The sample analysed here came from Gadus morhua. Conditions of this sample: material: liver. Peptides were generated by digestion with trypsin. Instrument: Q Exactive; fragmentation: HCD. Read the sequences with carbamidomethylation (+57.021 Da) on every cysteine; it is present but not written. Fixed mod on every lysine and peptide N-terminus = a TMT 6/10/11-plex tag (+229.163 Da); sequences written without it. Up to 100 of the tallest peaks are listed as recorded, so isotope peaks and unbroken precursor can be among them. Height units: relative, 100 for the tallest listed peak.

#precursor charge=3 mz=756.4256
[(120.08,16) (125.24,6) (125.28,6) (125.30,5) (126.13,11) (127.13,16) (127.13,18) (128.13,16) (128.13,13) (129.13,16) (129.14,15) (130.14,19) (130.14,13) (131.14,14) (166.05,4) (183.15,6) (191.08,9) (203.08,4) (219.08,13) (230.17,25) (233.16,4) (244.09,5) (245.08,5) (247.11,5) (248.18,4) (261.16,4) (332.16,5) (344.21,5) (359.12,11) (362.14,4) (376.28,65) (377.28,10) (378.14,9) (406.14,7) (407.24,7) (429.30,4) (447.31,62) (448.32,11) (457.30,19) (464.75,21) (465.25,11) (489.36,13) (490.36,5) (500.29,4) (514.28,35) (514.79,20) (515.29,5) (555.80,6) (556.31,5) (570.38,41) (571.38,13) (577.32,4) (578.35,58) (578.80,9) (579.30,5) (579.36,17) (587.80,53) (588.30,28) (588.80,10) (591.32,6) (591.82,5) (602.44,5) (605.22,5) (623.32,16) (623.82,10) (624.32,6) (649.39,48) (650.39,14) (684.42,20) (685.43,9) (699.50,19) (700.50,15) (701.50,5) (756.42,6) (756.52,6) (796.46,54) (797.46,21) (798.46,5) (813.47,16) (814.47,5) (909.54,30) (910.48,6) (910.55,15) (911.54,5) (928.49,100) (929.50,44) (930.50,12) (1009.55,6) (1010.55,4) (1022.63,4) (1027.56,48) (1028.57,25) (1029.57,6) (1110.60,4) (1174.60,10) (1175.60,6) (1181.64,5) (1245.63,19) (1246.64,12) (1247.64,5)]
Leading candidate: NIINEDVM(+15.99)AILFAMAK
P(correct): 99%
PTMs: oxidation on M8 | Monoisotopic mass: 2266.2471 Da | Precursor error: +3.5 ppm | Bond coverage: 15 of 15 | From protein: Glucose-6-phosphate isomerase (GPI, A0A8C5ADB6) | Position in protein: 69-84 | Neutral mass: 2266.255 Da | Order not shown by the fragments: none
Peaks accounted for: 120.08 = imm F, 126.13 = reporter ion, 127.13 = reporter ion, 127.13 = reporter ion, 128.13 = reporter ion, 128.13 = reporter ion, 129.13 = reporter ion, 129.14 = reporter ion, 130.14 = reporter ion, 130.14 = reporter ion, 131.14 = reporter ion, 191.08 = internal-M(+15.99)A-CO, 219.08 = internal-M(+15.99)A, 230.17 = intact tag, 233.16 = internal-LF-CO, 244.09 = internal-NE, 245.08 = internal-ED, 247.11 = internal-VM(+15.99), 261.16 = internal-LF, 332.16 = internal-M(+15.99)AI, 344.21 = b_1, 359.12 = internal-NED, 362.14 = internal-DVM(+15.99), 376.28 = y_1, 377.28 = y_1 isotope, 429.30 = a_2, 447.31 = y_2, 448.32 = y_2 isotope, 457.30 = b_2, 570.38 = b_3, 571.38 = b_3 isotope, 578.35 = y_3, 579.36 = y_3 isotope, 649.39 = y_4, 650.39 = y_4 isotope, 684.42 = b_4, 685.43 = b_4 isotope, 796.46 = y_5, 797.46 = y_5 isotope, 798.46 = y_5 2nd isotope, 813.47 = b_5, 814.47 = b_5 isotope, 909.54 = y_6, 910.48 = b_6-H2O, 910.55 = y_6 isotope, 911.54 = y_6 2nd isotope, 928.49 = b_6, 929.50 = b_6 isotope, 930.50 = b_6 2nd isotope, 1009.55 = b_7-H2O, 1010.55 = b_7-H2O isotope, 1022.63 = y_7, 1027.56 = b_7, 1028.57 = b_7 isotope, 1029.57 = b_7 2nd isotope, 1110.60 = b_8-CH4SO, 1174.60 = b_8, 1175.60 = b_8 isotope, 1181.64 = b_9-CH4SO, 1245.63 = b_9, 1246.64 = b_9 isotope, 1247.64 = b_9 2nd isotope